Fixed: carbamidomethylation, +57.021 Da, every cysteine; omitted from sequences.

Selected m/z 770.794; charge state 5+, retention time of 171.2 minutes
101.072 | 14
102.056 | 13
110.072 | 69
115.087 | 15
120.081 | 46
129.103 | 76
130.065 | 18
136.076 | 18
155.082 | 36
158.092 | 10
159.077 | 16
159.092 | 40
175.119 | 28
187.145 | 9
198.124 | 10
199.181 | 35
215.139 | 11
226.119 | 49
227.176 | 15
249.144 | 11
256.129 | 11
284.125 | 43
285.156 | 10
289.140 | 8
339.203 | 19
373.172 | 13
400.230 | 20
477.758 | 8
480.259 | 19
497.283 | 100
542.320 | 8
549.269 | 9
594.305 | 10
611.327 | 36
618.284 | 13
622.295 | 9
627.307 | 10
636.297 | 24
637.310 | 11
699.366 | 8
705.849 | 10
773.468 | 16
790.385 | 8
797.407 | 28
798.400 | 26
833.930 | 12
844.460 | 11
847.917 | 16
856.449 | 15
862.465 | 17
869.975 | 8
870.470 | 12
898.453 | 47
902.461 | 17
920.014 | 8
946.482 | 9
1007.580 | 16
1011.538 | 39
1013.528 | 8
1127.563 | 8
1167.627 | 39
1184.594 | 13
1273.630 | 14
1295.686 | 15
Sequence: IIKTDFGSPGEPQIIFCRSEAAHQGVITWNPPQR
Est. probability: 0.90
Modifications: only the fixed ones
Chemical formula: C172H265N49O50S
Bonds covered: 13 of 33
Source protein: Receptor-type tyrosine-protein phosphatase C (PTPRC, P08575)
Protein positions: 384-417
Taxon: Homo sapiens
Order taken from the database: K3-S8, G10-E11, P12-H23, G25-V26, P32-Q33
Fragment matches:
175.119 y1
400.230 y3
497.283 y4
249.144 y4^2
611.327 y5
797.407 y6
898.453 y7
1011.538 y8
1167.627 y10
1295.686 y11
902.461 y23^3
227.176 b2
862.465 b8
480.259 b9^2
158.092 y1-NH3
594.305 y5-NH3
844.460 b8-H2O
199.181 a2
155.082 int. PG
187.145 int. IT-CO
198.124 int. PQ-CO
215.139 int. IT
226.119 int. PQ
284.125 int. PGE
285.156 int. QGV
339.203 int. PQI
101.072 immonium Q
102.056 immonium E
110.072 immonium H
120.081 immonium F
159.092 immonium W

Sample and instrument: Organism(s): Homo sapiens. Recorded for this sample: material: peripheral blood mononuclear cells; treatment: inflammatory stimulation; extract: cytoplasmic protein fraction; method: Q Exactive, shotgun LC-MS/MS. Proteins were cut into peptides with trypsin. Which fragmentation method? HCD.